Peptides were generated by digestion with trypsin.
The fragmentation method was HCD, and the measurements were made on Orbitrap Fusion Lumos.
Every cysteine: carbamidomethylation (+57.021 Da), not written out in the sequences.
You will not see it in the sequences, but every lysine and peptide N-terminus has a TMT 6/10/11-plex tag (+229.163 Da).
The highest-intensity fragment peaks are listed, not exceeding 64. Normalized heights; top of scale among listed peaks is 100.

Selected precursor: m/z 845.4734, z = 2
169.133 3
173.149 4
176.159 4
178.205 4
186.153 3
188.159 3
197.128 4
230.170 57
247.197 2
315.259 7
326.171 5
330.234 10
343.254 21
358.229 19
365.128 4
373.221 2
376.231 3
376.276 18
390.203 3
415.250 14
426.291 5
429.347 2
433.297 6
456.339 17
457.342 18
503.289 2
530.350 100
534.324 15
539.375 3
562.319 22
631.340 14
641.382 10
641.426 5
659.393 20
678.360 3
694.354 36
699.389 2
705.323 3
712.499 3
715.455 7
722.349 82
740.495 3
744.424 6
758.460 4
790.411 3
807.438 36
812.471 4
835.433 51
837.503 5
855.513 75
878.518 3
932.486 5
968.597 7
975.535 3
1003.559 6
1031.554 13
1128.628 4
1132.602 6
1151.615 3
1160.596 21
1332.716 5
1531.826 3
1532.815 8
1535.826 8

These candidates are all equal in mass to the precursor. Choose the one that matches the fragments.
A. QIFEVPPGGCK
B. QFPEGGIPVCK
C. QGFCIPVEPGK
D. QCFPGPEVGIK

C. In terms of matched b and y ions, the counts are 3 for A, 3 for B, 17 for C and 3 for D.

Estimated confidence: 0.99
Assignments:
* 530.350 = y3
* 722.349 = b4
* 855.513 = y6
* 230.170 = whole tag
* 835.433 = b5
* 807.438 = a5
* 694.354 = a4
* 562.319 = b3
* 1160.596 = b8
* 659.393 = y4
* 358.229 = b1
* 376.276 = y1
* 534.324 = a3
* 415.250 = b2
* 1031.554 = b7
* 330.234 = a1
* 641.382 = y4-H2O
* 968.597 = y7
* 1132.602 = a8
* 433.297 = y2
* 1003.559 = a7
* 837.503 = y6-H2O
* 932.486 = b6
* 1332.716 = y10
* 326.171 = internal-PVE
* 365.128 = internal-GFC
* 1128.628 = y8
* 758.460 = y5
* 197.128 = internal-PV
* 169.133 = internal-PV-CO
* 705.323 = b4-NH3